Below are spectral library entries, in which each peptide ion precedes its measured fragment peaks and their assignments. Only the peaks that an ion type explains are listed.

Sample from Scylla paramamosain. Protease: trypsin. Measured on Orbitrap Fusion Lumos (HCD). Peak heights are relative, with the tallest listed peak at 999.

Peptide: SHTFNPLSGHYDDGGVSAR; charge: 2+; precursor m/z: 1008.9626
225.098|999 b2
546.299|636 y6
110.071|482 Imm-H
175.119|340 y1
326.146|340 b3
661.325|246 y7
308.135|224 b3-H2O
195.088|144 int GH
264.109|137 int SGH-H2O
282.119|137 int SGH
197.103|128 a2
239.114|121 int HT
167.093|108 int GH-CO
939.414|99 y9
1221.531|96 y12 isotope
158.092|96 y1-NH3
1430.664|93 y14
1220.529|86 y12
120.081|85 Imm-F
316.161|84 y3-NH3
221.128|80 int TF-CO
1133.498|76 y11
776.350|75 y8
207.087|70 b2-H2O
249.123|67 int TF
229.129|62 y2-NH3
301.129|60 int HY
136.076|60 Imm-Y
492.257|59 int PLSGH
455.203|57 b4-H2O
212.103|56 int NP
221.103|45 int HT-H2O
333.188|42 y3
246.156|41 y2
345.104|41 int DDGG
230.077|40 int DGG
262.119|39 int FN
Match confidence: very high, 99%

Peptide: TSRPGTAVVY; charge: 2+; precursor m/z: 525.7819
742.420|999 a8
770.415|679 b8
671.346|676 b7
136.076|474 Imm-Y
841.488|422 a9
182.081|292 y1
643.352|214 a7
281.150|116 y2
869.483|114 b9
345.188|103 b3
600.309|65 b6
336.177|45 b7++
582.300|41 b6-H2O
327.170|38 b7-H2O++
654.319|29 b7-NH3
385.711|25 b8++
572.316|21 a6
Match confidence: very high, 99%

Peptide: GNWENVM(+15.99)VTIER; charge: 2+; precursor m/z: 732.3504
159.092|999 Imm-W
175.119|534 y1
700.398|274 y6-CH4SO
913.509|247 y8-CH4SO
1042.552|179 y9-CH4SO
518.294|157 y4
799.467|155 y7-CH4SO
617.362|124 y5
158.092|117 y1-NH3
102.055|87 Imm-E
304.162|80 y2
341.124|79 b3-NH3
417.246|66 y3
172.072|62 b2
287.135|59 y2-NH3
Match confidence: very high, 99%

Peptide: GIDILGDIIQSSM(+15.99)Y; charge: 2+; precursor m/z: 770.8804
286.140|999 b3
399.224|372 b4
143.118|362 a2
201.123|288 int ID-CO
171.113|250 b2
371.229|243 a4
265.118|176 y2-CH4SO
329.117|163 y2
229.118|143 int ID
136.076|100 Imm-Y
235.075|90 int SM(+15.99)
242.150|88 int IQ
484.313|81 a5
512.308|69 b5
199.180|68 int IL-CO
342.202|65 int IDI
613.229|64 y5-H2O
227.175|55 int IL
352.150|48 y3-CH4SO
684.356|47 b7
416.149|44 y3
182.081|38 y1
216.098|37 int QS
198.087|36 int QS-H2O
322.107|34 int SSM(+15.99)
666.346|34 b7-H2O
439.183|33 y4-CH4SO
284.197|29 int ILG
214.155|29 int IQ-CO
797.441|29 b8
258.145|27 a3
381.214|26 b4-H2O
329.182|24 int IQS
Match confidence: very high, 99%